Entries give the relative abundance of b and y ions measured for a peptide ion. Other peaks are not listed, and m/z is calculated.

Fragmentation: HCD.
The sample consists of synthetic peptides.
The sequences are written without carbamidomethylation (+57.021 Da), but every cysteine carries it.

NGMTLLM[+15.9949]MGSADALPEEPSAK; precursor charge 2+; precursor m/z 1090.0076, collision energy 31
* 147.1128 <6%> y1
* 172.0717 <5%> b2
* 218.1499 <4%> y2
* 303.1122 <7%> b3
* 305.1819 <1%> y3
* 402.2347 <43%> y4
* 404.1598 <11%> b4
* 517.2439 <8%> b5
* 528.7640 <1%> y10++
* 630.3279 <7%> b6
* 636.3093 <1%> y13++
* 757.3727 <100%> y7
* 775.3473 <1%> y15++
* 777.3633 <47%> b7
* 870.4567 <7%> y8
* 888.4313 <5%> y17++
* 908.4039 <4%> b8
* 965.4253 <1%> b9
* 1032.9862 <1%> y20++
* 1052.4573 <1%> b10
* 1056.5208 <11%> y10
* 1123.4945 <1%> b11
* 1127.5579 <3%> y11
* 1214.5900 <6%> y12
* 1238.5214 <1%> b12
* 1271.6113 <16%> y13
* 1309.5585 <2%> b13
* 1402.6519 <14%> y14
* 1422.6426 <2%> b14
* 1549.6873 <14%> y15
* 1662.7714 <5%> y16
* 1775.8553 <1%> y17

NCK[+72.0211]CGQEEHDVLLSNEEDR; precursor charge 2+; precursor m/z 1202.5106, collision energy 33
* 175.1190 <56%> y1
* 749.3060 <91%> y6
* 862.3901 <90%> y7
* 975.4742 <100%> y8
* 1074.5426 <96%> y9
* 1189.5696 <91%> y10

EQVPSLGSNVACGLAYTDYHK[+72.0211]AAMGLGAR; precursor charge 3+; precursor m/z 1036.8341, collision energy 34
* 175.1190 <29%> y1
* 246.1561 <4%> y2
* 258.1085 <100%> b2
* 303.1775 <12%> y3
* 338.1840 <5%> y7++
* 357.1768 <10%> b3
* 416.2616 <5%> y4
* 473.2831 <19%> y5
* 542.2900 <10%> y10++
* 604.3235 <18%> y6
* 623.8217 <6%> y11++
* 675.3607 <30%> y7
* 731.8590 <4%> y13++
* 746.3978 <54%> y8
* 813.3907 <5%> y14++
* 848.9092 <5%> y15++
* 905.4512 <6%> y16++
* 933.9620 <7%> y17++
* 946.5139 <55%> y9
* 1083.5728 <40%> y10
* 1156.0515 <3%> y21++
* 1246.6361 <47%> y11
* 1328.1364 <4%> y25++
* 1361.6631 <22%> y12
* 1462.7107 <32%> y13
* 1625.7740 <29%> y14
* 1696.8112 <28%> y15
* 1809.8953 <5%> y16
* 1866.9167 <10%> y17

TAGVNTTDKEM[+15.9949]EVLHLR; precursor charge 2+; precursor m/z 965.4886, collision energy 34
* 173.0921 <5%> b2
* 175.1190 <100%> y1
* 230.1135 <6%> b3
* 288.2030 <34%> y2
* 329.1819 <7%> b4
* 425.2619 <36%> y3
* 643.3321 <6%> y10++
* 1285.6569 <23%> y10
* 1505.7152 <16%> b14
* 1642.7742 <17%> b15
* 1755.8582 <11%> b16

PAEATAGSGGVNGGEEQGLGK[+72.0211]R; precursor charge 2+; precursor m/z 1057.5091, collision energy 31
* 169.0972 <55%> b2
* 175.1190 <46%> y1
* 298.1397 <100%> b3
* 369.1768 <83%> b4
* 375.2350 <7%> y2
* 432.2565 <63%> y3
* 470.2245 <37%> b5
* 541.2617 <38%> b6
* 545.3406 <5%> y4
* 598.2831 <11%> b7
* 602.3621 <44%> y5
* 685.3151 <17%> b8
* 715.3552 <7%> y14++
* 730.4206 <27%> y6
* 742.3366 <10%> b9
* 799.3581 <17%> b10
* 822.9005 <14%> y17++
* 859.4632 <35%> y7
* 873.4243 <13%> y18++
* 898.4265 <23%> b11
* 908.9428 <1%> y19++
* 973.4641 <8%> y20++
* 988.5058 <9%> y8
* 1008.9827 <5%> y21++
* 1012.4694 <23%> b12
* 1045.5272 <22%> y9
* 1069.4908 <4%> b13
* 1102.5487 <70%> y10
* 1126.5123 <3%> b14
* 1216.5917 <77%> y11
* 1255.5549 <8%> b15
* 1315.6600 <29%> y12
* 1372.6815 <47%> y13
* 1384.5975 <10%> b16
* 1429.7030 <65%> y14
* 1512.6561 <6%> b17
* 1516.7350 <40%> y15
* 1569.6776 <1%> b18
* 1573.7565 <67%> y16
* 1644.7936 <58%> y17
* 1739.7831 <1%> b20
* 1745.8413 <31%> y18
* 1816.8784 <12%> y19
* 1939.8992 <3%> b21

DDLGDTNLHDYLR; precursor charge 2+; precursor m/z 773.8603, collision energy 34
* 175.1190 <55%> y1
* 231.0612 <42%> b2
* 288.2030 <15%> y2
* 344.1452 <16%> b3
* 401.1667 <11%> b4
* 408.7218 <6%> y6++
* 451.2664 <57%> y3
* 516.1936 <5%> b5
* 516.2671 <22%> y8++
* 566.2933 <57%> y4
* 573.7805 <11%> y9++
* 602.2913 <26%> y10++
* 617.2413 <8%> b6
* 658.8333 <26%> y11++
* 703.3522 <92%> y5
* 716.3468 <4%> y12++
* 816.4363 <45%> y6
* 844.3683 <7%> b8
* 930.4792 <40%> y7
* 1031.5269 <52%> y8
* 1096.4541 <7%> b10
* 1146.5538 <29%> y9
* 1203.5753 <100%> y10
* 1316.6593 <10%> y11

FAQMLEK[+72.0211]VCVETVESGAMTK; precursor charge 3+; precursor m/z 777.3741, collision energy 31
* 147.1128 <25%> y1
* 219.1128 <27%> b2
* 248.1605 <29%> y2
* 347.1714 <60%> b3
* 379.2010 <28%> y3
* 450.2381 <24%> y4
* 460.7310 <19%> b7++
* 462.2288 <3%> y9++
* 478.2119 <22%> b4
* 507.2596 <28%> y5
* 510.2652 <14%> b8++
* 526.7501 <4%> y10++
* 591.2960 <33%> b5
* 594.2916 <63%> y6
* 720.3385 <32%> b6
* 723.3342 <100%> y7
* 822.4026 <32%> y8
* 920.4546 <33%> b7
* 923.4503 <60%> y9
* 940.9421 <1%> b16++
* 1019.5230 <35%> b8
* 1052.4928 <62%> y10
* 1151.5613 <33%> y11
* 1179.5537 <1%> b9
* 1278.6221 <1%> b10
* 1311.5919 <1%> y12
* 1610.7764 <1%> y14

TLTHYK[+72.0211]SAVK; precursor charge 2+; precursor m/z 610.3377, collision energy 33
* 147.1128 <58%> y1
* 215.1390 <51%> b2
* 246.1812 <21%> y2
* 316.1867 <6%> b3
* 317.2183 <8%> y3
* 384.2185 <1%> y6++
* 404.2504 <21%> y4
* 408.7162 <3%> b6++
* 452.2322 <6%> b7++
* 452.7480 <79%> y7++
* 453.2456 <48%> b4
* 487.7507 <3%> b8++
* 503.2718 <96%> y8++
* 559.8138 <17%> y9++
* 604.3665 <39%> y5
* 616.3090 <14%> b5
* 767.4298 <100%> y6
* 816.4250 <16%> b6
* 903.4570 <16%> b7
* 904.4887 <59%> y7
* 974.4942 <31%> b8
* 1005.5364 <82%> y8
* 1073.5626 <16%> b9
* 1118.6205 <1%> y9

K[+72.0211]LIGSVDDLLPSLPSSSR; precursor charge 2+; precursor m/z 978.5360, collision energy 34
* 175.1190 <17%> y1
* 262.1510 <2%> y2
* 314.2074 <31%> b2
* 349.1830 <2%> y3
* 427.2915 <17%> b3
* 436.2150 <3%> y4
* 484.3130 <2%> b4
* 533.2678 <38%> y5
* 646.3519 <4%> y6
* 733.3839 <3%> y7
* 830.4366 <100%> y8
* 900.4673 <5%> b8
* 943.5208 <21%> y9
* 1056.6047 <18%> y10
* 1171.6317 <15%> y11
* 1286.6587 <21%> y12
* 1385.7271 <8%> y13
* 1472.7592 <10%> y14
* 1529.7805 <31%> y15
* 1642.8646 <15%> y16
* 1755.9487 <3%> y17

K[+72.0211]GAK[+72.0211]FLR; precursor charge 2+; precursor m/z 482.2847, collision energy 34
* 175.1190 <38%> y1
* 258.1448 <1%> b2
* 288.2030 <18%> y2
* 318.1974 <1%> y4++
* 329.1819 <21%> b3
* 382.2267 <1%> y6++
* 435.2714 <38%> y3
* 529.2980 <10%> b4
* 635.3875 <100%> y4
* 676.3665 <2%> b5
* 763.4461 <62%> y6

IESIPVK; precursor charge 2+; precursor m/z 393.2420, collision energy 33
* 147.1128 <33%> y1
* 243.1339 <13%> b2
* 246.1812 <11%> y2
* 330.1660 <3%> b3
* 343.2340 <100%> y3
* 456.3181 <4%> y4
* 543.3501 <12%> y5
* 672.3926 <18%> y6

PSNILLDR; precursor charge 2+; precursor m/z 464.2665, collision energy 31
* 175.1190 <100%> y1
* 185.0921 <73%> b2
* 290.1459 <12%> y2
* 299.1350 <72%> b3
* 315.2027 <2%> y5++
* 372.2242 <4%> y6++
* 403.2299 <43%> y3
* 412.2191 <22%> b4
* 415.7402 <4%> y7++
* 516.3140 <66%> y4
* 525.3031 <4%> b5
* 629.3981 <19%> y5
* 638.3872 <1%> b6
* 743.4410 <29%> y6
* 753.4141 <1%> b7
* 830.4730 <36%> y7

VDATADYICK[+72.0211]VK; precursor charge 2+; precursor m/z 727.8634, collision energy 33
* 147.1128 <19%> y1
* 215.1026 <100%> b2
* 246.1812 <10%> y2
* 286.1397 <41%> b3
* 387.1874 <11%> b4
* 446.2973 <30%> y3
* 458.2245 <3%> b5
* 573.2515 <3%> b6
* 736.3148 <2%> b7